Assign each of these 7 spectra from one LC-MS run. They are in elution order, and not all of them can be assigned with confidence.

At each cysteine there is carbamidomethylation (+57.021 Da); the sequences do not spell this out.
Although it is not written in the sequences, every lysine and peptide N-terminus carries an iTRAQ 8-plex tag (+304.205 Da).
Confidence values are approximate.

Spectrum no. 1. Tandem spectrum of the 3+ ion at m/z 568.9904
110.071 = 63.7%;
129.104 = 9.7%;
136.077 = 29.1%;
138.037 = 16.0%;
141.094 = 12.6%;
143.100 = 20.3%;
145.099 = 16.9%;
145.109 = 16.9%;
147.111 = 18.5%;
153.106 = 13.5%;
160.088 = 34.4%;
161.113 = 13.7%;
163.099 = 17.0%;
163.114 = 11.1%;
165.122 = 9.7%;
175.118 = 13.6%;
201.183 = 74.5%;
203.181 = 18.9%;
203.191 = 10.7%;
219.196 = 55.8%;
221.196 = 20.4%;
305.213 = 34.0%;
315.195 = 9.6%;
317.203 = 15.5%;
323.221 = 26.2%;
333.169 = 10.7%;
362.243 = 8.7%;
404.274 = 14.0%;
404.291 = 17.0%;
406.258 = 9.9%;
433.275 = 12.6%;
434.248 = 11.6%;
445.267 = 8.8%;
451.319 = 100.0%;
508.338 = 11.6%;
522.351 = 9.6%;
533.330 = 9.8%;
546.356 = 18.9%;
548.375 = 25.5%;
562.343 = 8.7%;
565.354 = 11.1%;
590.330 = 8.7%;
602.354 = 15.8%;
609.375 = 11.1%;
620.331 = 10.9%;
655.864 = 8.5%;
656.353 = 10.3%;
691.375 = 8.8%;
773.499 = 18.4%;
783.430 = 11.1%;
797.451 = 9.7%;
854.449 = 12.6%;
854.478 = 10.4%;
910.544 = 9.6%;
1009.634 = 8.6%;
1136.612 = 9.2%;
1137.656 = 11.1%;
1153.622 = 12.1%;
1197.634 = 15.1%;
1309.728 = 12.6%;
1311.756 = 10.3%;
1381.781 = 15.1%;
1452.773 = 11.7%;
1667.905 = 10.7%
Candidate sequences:
- EVSYALETGK | confident
Theoretical neutral mass: 1703.9555 Da
Peak assignments: imm Y at 136.077, cleaved tag at 305.213, a(1) at 406.258, b(1) at 434.248, y(1) at 451.319, y(2) at 508.338, b(2) at 533.330, b(3)-18 at 602.354, y(3) at 609.375, b(4) at 783.430, b(5) at 854.449, b(8) at 1197.634

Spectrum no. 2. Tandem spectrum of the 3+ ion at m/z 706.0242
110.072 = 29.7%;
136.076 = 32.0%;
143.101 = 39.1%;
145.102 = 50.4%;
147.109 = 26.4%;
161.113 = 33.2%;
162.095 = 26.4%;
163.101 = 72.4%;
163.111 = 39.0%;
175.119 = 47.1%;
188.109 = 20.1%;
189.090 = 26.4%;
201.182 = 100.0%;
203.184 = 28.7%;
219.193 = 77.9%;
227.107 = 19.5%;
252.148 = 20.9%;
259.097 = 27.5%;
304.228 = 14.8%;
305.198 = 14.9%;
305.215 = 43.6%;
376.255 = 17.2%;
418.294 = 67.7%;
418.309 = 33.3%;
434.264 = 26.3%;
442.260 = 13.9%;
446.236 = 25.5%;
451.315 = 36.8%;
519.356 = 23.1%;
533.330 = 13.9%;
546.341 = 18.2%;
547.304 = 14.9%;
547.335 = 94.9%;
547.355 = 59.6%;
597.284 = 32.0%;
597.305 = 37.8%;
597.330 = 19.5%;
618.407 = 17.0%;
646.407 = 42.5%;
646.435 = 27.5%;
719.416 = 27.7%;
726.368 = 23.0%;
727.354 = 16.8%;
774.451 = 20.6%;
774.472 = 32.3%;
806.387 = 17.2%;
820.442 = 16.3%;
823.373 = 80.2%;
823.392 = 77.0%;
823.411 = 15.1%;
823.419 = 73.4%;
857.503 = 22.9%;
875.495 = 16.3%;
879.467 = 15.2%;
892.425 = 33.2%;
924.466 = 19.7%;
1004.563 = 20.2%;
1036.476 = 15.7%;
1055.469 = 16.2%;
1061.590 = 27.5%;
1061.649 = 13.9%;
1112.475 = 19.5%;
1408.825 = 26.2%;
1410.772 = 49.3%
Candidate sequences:
- IEVQTEGMTPETGTYR | confident
Theoretical neutral mass: 2115.0461 Da
Peak assignments: imm Y at 136.076, y(1) at 175.119, cleaved tag at 305.215, b(1) at 418.294, b(2) at 547.335, y(5) at 597.305, a(3) at 618.407, b(3) at 646.407, b(4) at 774.472, y(7) at 823.392, b(5)-18 at 857.503, b(6) at 1004.563, y(9) at 1055.469, b(7) at 1061.590

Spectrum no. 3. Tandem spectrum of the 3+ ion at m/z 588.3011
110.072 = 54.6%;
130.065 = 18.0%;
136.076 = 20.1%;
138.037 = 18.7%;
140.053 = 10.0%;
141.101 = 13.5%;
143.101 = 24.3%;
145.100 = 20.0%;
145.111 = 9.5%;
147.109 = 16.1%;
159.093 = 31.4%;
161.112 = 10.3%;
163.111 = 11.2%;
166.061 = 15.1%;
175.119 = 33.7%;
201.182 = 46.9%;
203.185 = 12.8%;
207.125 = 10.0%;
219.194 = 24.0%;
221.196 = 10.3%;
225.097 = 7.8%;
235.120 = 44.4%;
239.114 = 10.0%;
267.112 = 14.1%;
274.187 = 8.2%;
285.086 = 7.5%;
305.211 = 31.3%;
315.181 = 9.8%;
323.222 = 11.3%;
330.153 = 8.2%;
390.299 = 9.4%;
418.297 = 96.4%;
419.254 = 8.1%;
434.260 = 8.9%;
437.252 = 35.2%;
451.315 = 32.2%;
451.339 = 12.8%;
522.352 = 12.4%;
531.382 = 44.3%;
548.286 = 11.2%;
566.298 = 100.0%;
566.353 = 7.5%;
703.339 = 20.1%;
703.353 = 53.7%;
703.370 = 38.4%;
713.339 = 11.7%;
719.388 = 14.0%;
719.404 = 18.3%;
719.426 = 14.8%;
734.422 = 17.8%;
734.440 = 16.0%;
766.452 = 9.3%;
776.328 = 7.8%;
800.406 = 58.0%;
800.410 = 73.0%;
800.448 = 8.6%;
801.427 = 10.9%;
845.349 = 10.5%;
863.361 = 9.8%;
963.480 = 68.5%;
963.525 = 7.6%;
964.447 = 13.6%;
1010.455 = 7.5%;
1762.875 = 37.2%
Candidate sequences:
- LWDEDPHEYVR | confident
Theoretical neutral mass: 1761.8629 Da
Peak assignments: imm H at 110.072, imm Y at 136.076, imm W at 159.093, y(1) at 175.119, internal PH-28 at 207.125, internal PH at 235.120, y(2) at 274.187, cleaved tag at 305.211, a(1) at 390.299, b(1) at 418.297, y(3) at 437.252, y(4)-18 at 548.286, y(4) at 566.298, y(5) at 703.353, b(3) at 719.404, y(6) at 800.406, b(5) at 963.480, p at 1762.875

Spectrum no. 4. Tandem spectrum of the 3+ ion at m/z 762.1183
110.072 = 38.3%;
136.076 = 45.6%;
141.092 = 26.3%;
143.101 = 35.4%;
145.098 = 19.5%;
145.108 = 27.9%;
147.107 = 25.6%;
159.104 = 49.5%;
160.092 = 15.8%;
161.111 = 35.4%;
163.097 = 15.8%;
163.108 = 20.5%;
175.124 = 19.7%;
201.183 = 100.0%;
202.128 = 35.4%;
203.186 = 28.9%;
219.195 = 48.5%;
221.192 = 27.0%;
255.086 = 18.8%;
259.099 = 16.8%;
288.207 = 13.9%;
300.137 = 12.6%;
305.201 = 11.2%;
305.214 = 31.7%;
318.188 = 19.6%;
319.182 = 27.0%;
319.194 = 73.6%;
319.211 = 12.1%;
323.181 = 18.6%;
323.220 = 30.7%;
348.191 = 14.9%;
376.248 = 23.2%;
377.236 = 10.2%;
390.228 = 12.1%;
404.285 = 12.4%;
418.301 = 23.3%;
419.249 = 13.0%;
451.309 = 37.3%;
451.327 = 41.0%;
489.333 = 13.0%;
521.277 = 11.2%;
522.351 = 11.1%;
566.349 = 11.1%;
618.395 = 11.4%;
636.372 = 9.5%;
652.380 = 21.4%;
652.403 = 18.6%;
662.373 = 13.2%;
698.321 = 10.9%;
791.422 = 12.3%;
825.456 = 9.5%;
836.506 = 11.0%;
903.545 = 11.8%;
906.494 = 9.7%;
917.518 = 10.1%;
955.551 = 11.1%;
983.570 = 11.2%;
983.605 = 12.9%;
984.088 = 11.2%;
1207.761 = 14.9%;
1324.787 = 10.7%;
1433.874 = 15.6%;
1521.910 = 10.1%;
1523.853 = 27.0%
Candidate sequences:
- LQPHALELLELNASK | tentative
Peak assignments: imm H at 110.072, y(3)^2 at 305.201, cleaved tag at 305.214, b(1) at 418.301, y(1) at 451.327, y(9)-17^2 at 652.380, y(5) at 836.506, b(14)^2 at 917.518, y(10) at 1433.874

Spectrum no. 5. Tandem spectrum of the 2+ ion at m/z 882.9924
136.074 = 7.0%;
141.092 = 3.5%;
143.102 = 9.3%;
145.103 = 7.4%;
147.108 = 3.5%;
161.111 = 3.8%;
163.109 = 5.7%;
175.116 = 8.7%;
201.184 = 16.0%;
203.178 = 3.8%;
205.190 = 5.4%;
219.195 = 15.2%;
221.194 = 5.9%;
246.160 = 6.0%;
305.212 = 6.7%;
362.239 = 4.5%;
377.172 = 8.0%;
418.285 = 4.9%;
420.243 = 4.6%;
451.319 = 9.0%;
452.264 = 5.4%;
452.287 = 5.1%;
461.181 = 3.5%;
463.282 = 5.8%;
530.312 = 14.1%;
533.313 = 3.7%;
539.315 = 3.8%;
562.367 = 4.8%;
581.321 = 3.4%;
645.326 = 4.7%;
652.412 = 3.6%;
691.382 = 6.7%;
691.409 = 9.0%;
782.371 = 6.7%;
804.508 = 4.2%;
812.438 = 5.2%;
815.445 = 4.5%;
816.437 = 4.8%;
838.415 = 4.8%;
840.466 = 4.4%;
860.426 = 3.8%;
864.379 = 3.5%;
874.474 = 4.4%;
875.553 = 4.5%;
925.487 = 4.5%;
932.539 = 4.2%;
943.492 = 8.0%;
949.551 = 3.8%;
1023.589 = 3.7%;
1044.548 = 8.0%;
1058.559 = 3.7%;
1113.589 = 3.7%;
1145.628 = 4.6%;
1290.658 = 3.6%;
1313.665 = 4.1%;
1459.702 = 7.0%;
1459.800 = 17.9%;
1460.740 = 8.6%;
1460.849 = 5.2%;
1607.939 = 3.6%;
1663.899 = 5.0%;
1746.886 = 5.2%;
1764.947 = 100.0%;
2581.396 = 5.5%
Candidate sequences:
- FSLCLTSSNK | fairly confident
Theoretical neutral mass: 1763.9701 Da
Peak assignments: cleaved tag at 305.212, y(1) at 451.319, b(1) at 452.287, b(2) at 539.315, b(4) at 812.438, y(5) at 840.466, p-17^2 at 874.474, b(7) at 1113.589

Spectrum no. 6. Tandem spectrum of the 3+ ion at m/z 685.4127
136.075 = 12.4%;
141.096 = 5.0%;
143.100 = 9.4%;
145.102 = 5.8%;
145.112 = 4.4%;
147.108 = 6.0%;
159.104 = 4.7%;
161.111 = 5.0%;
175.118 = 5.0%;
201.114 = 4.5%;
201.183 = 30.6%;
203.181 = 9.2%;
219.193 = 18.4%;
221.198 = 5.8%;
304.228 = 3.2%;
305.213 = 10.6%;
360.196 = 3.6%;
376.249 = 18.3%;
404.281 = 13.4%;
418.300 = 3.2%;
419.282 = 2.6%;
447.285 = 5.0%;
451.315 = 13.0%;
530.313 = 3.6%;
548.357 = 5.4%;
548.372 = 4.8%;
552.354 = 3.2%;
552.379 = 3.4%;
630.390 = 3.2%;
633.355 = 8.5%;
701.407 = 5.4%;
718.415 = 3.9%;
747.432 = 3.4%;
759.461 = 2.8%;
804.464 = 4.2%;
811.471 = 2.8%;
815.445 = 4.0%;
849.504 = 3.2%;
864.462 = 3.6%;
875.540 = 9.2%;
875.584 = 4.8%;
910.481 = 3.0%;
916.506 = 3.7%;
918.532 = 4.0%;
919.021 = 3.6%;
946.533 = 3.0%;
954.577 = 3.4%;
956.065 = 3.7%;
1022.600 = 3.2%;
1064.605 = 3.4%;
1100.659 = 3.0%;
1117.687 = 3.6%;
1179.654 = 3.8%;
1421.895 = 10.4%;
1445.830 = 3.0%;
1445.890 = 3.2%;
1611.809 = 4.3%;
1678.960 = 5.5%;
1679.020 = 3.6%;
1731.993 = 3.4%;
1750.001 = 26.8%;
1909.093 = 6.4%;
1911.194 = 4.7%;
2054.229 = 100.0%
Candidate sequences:
- AAADNYIRPLLTK | fairly confident
Theoretical neutral mass: 2053.2145 Da
Peak assignments: imm Y at 136.075, cleaved tag at 305.213, b(1) at 376.249, b(2) at 447.285, y(1) at 451.315, b(4) at 633.355, y(11)^2 at 804.464, y(5) at 875.584, b(8) at 1179.654, y(9) at 1421.895, y(12) at 1678.960, p at 2054.229

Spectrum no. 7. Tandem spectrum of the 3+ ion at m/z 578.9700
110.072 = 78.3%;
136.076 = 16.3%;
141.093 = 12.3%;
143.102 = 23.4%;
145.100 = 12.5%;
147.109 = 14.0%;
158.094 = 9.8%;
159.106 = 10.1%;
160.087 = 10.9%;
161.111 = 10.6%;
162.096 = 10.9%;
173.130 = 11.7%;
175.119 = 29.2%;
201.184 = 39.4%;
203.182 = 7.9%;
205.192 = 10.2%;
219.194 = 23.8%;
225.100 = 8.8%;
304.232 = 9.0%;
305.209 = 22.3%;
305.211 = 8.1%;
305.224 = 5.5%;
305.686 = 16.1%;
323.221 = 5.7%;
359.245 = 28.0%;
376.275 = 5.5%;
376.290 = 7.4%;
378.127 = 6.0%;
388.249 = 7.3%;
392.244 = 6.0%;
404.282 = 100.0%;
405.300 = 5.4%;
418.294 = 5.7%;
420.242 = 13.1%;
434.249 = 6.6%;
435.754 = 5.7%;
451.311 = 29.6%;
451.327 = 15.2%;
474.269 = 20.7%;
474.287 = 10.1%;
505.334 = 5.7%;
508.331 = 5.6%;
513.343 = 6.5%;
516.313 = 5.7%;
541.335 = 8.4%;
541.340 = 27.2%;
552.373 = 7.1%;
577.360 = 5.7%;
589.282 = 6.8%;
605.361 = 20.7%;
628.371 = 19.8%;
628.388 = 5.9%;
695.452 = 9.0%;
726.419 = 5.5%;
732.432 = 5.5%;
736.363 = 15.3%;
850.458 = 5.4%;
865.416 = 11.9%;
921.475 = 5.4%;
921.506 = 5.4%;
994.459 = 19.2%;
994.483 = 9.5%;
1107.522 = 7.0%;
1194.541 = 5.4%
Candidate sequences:
- VHSIEEFDDALR | confident
Theoretical neutral mass: 1733.8891 Da
Peak assignments: imm H at 110.072, y(1)-17 at 158.094, y(1) at 175.119, internal HS at 225.100, cleaved tag at 305.211, b(3)-18^2 at 305.686, y(3) at 359.245, a(1) at 376.290, internal FDD at 378.127, b(1) at 404.282, b(5)^2 at 435.754, y(4) at 474.269, a(2) at 513.343, b(2) at 541.340, y(10)-17^2 at 589.282, b(3) at 628.371, y(6) at 736.363, y(7) at 865.416, y(8) at 994.459, y(9) at 1107.522

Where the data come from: Species sampled: Arachis hypogaea. Sample details: run type: fraction series; material: shell; extract: high-pH reversed-phase peptide fraction; itraq channels: mixed treatment conditions. Digestion protease: trypsin. Mass spectrometer: TripleTOF 5600.